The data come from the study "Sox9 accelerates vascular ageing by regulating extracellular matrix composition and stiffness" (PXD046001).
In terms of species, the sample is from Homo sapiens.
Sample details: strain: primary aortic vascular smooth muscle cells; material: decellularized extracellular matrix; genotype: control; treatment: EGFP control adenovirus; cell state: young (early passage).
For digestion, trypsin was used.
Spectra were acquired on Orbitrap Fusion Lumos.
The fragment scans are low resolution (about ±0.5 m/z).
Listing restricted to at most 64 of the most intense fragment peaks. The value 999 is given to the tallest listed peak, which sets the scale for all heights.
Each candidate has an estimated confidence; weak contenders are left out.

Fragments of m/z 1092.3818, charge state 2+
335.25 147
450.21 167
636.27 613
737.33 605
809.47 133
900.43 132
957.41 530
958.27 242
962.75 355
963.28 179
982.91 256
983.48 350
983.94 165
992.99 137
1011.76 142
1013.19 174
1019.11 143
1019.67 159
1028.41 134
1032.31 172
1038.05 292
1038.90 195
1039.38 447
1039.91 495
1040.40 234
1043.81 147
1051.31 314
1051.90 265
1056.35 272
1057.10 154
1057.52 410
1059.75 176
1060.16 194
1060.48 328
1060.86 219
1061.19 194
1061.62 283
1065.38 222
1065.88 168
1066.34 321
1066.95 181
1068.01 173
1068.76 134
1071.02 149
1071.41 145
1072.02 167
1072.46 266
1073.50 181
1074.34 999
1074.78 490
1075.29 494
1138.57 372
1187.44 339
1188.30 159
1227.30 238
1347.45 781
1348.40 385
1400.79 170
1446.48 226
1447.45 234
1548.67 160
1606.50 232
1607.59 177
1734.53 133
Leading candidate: C[Carbamidomethyl]VNGM[Oxidation]C[Carbamidomethyl]VC[Carbamidomethyl]DDGYTGEDC[Carbamidomethyl]R
Probability: 99%
Modifications: carbamidomethylation on C1, oxidation on M5, carbamidomethylation on C6, carbamidomethylation on C8 and carbamidomethylation on C17
Molecular formula: C81H126N26O35S5
Calculated mass: 2182.7482 Da
Precursor mass error: +0.4 ppm
Matched intensity: 37%
Bonds covered: 12 of 17
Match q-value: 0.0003
Source protein: Tenascin (TNC, P24821)
Residues: 480-497
Species: Homo sapiens
Stretches of unproven order: C1-V2, N3-M5, G14-E15, C17-R18
Annotated peaks:
335.25 147 y2
450.21 167 y3
636.27 613 y5
737.33 605 y6
809.47 133 none
900.43 132 y7
957.41 530 y8
958.27 242 y8 isotope
962.75 355 y16(2+)
963.28 179 none
982.91 256 none
983.48 350 none
983.94 165 none
992.99 137 none
1011.76 142 none
1013.19 174 none
1019.11 143 none
1019.67 159 none
1028.41 134 none
1032.31 172 none
1038.05 292 none
1038.90 195 none
1039.38 447 none
1039.91 495 none
1040.40 234 none
1043.81 147 none
1051.31 314 none
1051.90 265 none
1056.35 272 none
1057.10 154 none
1057.52 410 none
1059.75 176 none
1060.16 194 none
1060.48 328 none
1060.86 219 none
1061.19 194 none
1061.62 283 none
1065.38 222 none
1065.88 168 none
1066.34 321 none
1066.95 181 none
1068.01 173 none
1068.76 134 none
1071.02 149 none
1071.41 145 none
1072.02 167 none
1072.46 266 y9
1073.50 181 y9 isotope
1074.34 999 none
1074.78 490 none
1075.29 494 none
1138.57 372 none
1187.44 339 y10
1188.30 159 y10 isotope
1227.30 238 b10
1347.45 781 y11
1348.40 385 y11 isotope
1400.79 170 none
1446.48 226 y12
1447.45 234 b12
1548.67 160 b13
1606.50 232 y13
1607.59 177 y13 isotope
1734.53 133 b15